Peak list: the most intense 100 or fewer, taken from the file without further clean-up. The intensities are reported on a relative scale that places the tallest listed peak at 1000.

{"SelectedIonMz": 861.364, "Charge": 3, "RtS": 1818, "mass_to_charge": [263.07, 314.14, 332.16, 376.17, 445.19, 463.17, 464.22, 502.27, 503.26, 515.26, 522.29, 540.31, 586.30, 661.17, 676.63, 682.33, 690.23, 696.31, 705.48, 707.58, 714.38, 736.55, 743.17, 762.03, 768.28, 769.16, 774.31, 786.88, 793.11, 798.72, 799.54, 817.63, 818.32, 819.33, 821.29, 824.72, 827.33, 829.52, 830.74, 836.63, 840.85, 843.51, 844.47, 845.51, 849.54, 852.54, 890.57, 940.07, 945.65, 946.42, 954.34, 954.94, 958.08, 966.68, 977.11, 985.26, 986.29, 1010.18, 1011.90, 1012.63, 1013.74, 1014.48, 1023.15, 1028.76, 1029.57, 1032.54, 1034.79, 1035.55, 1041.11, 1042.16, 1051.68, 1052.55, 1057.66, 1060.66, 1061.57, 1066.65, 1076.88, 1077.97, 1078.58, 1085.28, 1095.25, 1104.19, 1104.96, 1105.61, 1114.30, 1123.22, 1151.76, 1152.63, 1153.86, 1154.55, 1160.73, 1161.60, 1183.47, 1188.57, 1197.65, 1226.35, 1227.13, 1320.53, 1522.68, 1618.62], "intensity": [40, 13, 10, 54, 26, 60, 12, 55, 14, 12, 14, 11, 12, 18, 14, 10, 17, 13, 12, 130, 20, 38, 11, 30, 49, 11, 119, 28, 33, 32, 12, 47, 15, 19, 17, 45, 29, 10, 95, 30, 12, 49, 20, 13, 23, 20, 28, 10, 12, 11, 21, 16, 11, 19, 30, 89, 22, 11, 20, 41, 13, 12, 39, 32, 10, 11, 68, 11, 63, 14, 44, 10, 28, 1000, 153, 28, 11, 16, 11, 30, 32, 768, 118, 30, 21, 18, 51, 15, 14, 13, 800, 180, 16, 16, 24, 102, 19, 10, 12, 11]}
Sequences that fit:
* MMLSPDQAADSDHPSSAHSDPESLG (prob. 99%)
Modifications: none; Molecular formula: C104H160N30O43S2; Backbone bonds with an ion: 10 of 24; Precursor neutral mass: 2581.070 Da; Order not shown by the fragments: A8-D10, S11-D20, P21-S23, L24-G25
Peak labels: 263.07 = b2, 376.17 = b3, 445.19 = b4-H2O, 463.17 = b4, 464.22 = b4 13C, 502.27 = y5, 503.26 = y5 13C, 707.58 = y21+++, 762.03 = y15++, 774.31 = y23+++, 830.74 = b24-H2O+++ or b24-NH3+++, 890.57 = y18++, 954.34 = y19++, 1011.90 = y20++, 1041.11 = b20++, 1060.66 = y21++, 1104.19 = y22++, 1160.73 = y23++, 1197.65 = b23++, 1226.35 = y24++, 1522.68 = y15

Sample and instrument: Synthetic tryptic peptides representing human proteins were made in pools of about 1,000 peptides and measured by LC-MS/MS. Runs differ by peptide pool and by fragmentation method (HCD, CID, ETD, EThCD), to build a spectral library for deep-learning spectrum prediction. Recorded for this sample: run type: standard; material: synthetic tryptic peptide pool. Mass spectrometer Orbitrap Fusion ETD, fragmentation CID. Fragment masses are of low resolution, good to about 0.5 m/z. Material: synthetic peptides.